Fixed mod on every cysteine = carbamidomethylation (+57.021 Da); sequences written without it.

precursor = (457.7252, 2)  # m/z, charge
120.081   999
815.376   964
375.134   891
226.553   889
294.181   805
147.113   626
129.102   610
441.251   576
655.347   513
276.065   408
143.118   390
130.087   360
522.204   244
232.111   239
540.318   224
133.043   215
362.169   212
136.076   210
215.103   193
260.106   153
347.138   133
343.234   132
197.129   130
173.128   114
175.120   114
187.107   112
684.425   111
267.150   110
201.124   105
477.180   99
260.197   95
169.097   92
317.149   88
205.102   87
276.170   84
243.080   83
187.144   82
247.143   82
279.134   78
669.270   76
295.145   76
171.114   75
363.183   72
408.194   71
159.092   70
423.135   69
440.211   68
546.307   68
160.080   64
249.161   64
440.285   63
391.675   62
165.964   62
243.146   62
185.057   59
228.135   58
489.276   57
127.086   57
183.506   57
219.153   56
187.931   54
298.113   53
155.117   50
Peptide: VCDVFFK
Confidence: 0.99
Modifications: only the fixed ones
Molecular formula: C43H63N9O11S
Calculated monoisotopic mass: 913.4368 Da
Mass error: -1.0 ppm
Matched intensity: 68%
Bond coverage: 6 of 6
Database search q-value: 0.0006
Protein: HD domain-containing protein (CBS1_07205, A0ABX5QSQ5)
Residues: 454-460
Organism: Fervidobacterium changbaicum
Precursor neutral mass: 913.436 Da
Order not fixed by the main ion series: none
Fragment matches: 120.081 -> Imm-F, 129.102 -> y1-H2O+, 130.087 -> y1-NH3+, 133.043 -> Imm-C(cam), 147.113 -> y1+, 187.107 -> internal DV-CO, 215.103 -> internal DV, 232.111 -> a2+, 247.143 -> internal VF, 260.106 -> b2+, 267.150 -> internal FF-CO, 276.065 -> internal CD, 276.170 -> y2-H2O+, 294.181 -> y2+, 295.145 -> internal FF, 347.138 -> a3+, 362.169 -> internal DVF, 375.134 -> b3+, 408.194 -> y6++, 441.251 -> y3+, 522.204 -> internal CDVF, 540.318 -> y4+, 655.347 -> y5+, 815.376 -> y6+

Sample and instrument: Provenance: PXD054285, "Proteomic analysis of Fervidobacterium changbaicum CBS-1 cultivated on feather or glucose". Sample source (organism): Fervidobacterium changbaicum. Sample details: strain: CBS-1; genome: CP026721. The peptides come from proteins digested with trypsin. Acquired on Orbitrap Exploris 480.